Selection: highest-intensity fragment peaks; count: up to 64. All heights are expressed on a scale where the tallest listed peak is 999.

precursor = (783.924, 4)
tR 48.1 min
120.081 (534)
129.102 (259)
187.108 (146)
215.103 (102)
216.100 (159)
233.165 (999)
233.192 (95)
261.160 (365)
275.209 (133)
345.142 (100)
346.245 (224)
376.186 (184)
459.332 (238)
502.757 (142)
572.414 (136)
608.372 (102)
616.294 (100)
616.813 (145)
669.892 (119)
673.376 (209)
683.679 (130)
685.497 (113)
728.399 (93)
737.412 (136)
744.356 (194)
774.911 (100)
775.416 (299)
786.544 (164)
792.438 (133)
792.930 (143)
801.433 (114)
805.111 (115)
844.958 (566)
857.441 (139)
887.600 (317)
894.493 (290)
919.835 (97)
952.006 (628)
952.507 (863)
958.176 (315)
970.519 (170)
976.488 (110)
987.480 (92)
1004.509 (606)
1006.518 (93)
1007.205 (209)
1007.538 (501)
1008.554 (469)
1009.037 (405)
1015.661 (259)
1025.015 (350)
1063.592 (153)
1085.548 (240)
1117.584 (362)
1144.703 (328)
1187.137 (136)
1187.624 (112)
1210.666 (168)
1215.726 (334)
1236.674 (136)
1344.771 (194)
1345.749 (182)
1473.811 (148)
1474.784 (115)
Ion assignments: 275.21: y2 +KK | 346.25: y3 +A | 459.33: y4 +L | 572.41: y5 +L | 685.50: y6 +L | 786.54: y7 +T | 887.60: y8 +T | 1015.66: y9 +Q | 1144.70: y10 +E | 1215.73: y11 +A | 608.37: y11²⁺ | 1344.77: y12 +E | 1473.81: y13 +E | 737.41: y13²⁺ | 801.43: y14²⁺ +Q | 844.96: y15²⁺ +S | 894.49: y16²⁺ +V | 952.01: y17²⁺ +D | 1008.55: y18²⁺ +I | 919.84: y25³⁺ | 958.18: y26³⁺ +D | 1007.21: y27³⁺ +F | 261.16: b2 +IF | 376.19: b3 +D | 1004.51: b9 | 502.76: b9²⁺ | 1117.58: b10 +I | 129.10: y1-H2O | 728.40: y13-H2O²⁺ | 792.44: y14-H2O²⁺ | 792.93: y14-NH3²⁺ | 987.48: b9-NH3 | 233.17: a2 | 187.11: int VS | 215.10: int VD | 216.10: int SQ | 345.14: int SQE | 120.08: imm F | 952.51: y17²⁺ 13C | 1007.54: y27³⁺ 13C
Rank 1: IFDASKVDQIIDVSQEEAEQTTLLLAKK
Match confidence: confident
Mods: none; Molecular formula: C138H230N34O48; Bonds covered: 21 of 27; Protein match: Cysteine synthase (Celly_2945, F0RC98); Species: Cellulophaga lytica; Observed mass: 3131.667 Da

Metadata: Species in the dataset: Cellulophaga lytica and Pseudosulfitobacter pseudonitzschiae. Experimental condition: material: cells from agar colonies; medium: RMAR agar (1.2% agar). Proteolysis was carried out with trypsin. Spectra were recorded on Orbitrap Exploris 480 using HCD fragmentation.